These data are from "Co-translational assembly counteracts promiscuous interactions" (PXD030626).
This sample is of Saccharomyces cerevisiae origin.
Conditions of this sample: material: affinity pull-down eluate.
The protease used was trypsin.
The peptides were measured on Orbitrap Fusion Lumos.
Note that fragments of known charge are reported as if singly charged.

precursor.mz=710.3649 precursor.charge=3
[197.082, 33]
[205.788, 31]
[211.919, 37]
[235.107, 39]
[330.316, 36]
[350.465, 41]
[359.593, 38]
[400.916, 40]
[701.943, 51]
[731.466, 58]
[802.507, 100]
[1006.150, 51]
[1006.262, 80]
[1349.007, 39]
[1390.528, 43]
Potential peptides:
1. FDSVTEWADYIASLGTLLK (prob. 0.60)
Observed mass: 2128.073 Da
Fragment matches: 731.466 (y7), 802.507 (y8), 235.107 (a2)